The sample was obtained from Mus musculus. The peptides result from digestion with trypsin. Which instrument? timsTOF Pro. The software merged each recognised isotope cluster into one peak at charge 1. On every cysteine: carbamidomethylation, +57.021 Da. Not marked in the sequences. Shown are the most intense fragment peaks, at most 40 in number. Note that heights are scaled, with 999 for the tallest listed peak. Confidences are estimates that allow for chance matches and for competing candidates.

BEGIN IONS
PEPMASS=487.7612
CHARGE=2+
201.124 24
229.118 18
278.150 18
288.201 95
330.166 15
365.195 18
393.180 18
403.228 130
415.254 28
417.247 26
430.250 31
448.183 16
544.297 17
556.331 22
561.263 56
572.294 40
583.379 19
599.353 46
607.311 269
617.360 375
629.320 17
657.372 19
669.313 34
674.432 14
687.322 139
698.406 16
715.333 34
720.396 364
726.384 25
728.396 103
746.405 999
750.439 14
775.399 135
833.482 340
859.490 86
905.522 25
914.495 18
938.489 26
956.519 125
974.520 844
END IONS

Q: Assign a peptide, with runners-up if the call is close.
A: {"DLEK[hydroxyisobutyryl]DIR": 0.90}

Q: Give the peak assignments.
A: 746.405 (y5), 974.520 (prec), 617.360 (y4), 687.322 (b5), 403.228 (y3), 728.396 (y5-H2O), 288.201 (y2), 859.490 (y6), 599.353 (y4-H2O), 572.294 (b4), 669.313 (b5-H2O), 430.250 (y6++), 201.124 (a2), 365.195 (y5-NH3++), 229.118 (b2), 544.297 (a4), 330.166 (a3)

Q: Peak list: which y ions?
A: y2, y3, y4, y5 and y6.

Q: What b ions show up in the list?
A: b2, b4 and b5.